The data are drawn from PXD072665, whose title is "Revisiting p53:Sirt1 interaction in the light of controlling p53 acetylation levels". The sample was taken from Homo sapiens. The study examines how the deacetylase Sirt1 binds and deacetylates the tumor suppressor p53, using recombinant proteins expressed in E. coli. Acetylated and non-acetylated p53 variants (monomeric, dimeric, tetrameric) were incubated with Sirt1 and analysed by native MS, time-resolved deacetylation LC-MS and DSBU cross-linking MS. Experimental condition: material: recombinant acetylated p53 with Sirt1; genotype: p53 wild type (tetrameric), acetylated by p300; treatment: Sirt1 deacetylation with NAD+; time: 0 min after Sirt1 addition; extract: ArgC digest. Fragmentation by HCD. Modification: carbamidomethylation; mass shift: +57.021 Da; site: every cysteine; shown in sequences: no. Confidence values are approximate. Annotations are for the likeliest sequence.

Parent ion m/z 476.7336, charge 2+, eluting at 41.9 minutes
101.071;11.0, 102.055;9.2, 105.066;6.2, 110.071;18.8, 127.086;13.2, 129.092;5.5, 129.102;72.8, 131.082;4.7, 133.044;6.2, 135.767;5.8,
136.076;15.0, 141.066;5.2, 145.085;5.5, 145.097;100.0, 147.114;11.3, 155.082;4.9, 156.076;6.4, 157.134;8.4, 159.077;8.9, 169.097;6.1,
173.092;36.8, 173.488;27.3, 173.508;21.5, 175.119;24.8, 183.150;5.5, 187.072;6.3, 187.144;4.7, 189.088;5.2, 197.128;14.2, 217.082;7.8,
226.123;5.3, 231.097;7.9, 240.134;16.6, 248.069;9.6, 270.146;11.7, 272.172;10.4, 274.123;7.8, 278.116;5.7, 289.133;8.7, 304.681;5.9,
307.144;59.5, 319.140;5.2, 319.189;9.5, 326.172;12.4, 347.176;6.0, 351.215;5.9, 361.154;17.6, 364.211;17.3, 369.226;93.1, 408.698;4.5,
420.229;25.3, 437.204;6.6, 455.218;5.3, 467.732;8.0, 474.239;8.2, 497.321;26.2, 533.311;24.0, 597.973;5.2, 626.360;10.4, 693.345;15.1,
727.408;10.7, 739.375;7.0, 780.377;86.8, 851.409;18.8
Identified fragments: y(1) = 147.11 | y(2) = 307.14 | y(3) = 420.23 | y(4) = 533.31 | y(5) = 693.35 | y(5)²⁺ = 347.18 | y(6) = 780.38 | y(7) = 851.41 | b(2) = 173.09 | y(1)-H2O = 129.10 | y(2)-H2O = 289.13 | b(2)-H2O = 155.08 | a(2) = 145.10 | prec-H2O²⁺ = 467.73 | int. SCL = 361.15 | int. SCLI = 474.24 | C(cam) immonium = 133.04
Candidate: TASCLICK, secure
PTMs: only the fixed ones
Elemental formula: C38H69N11O13S2
Explained intensity: 48%
Species: Homo sapiens
Observed mass: 951.453 Da
Termini: one end was not made by the enzyme
Residues whose order the peaks leave open: none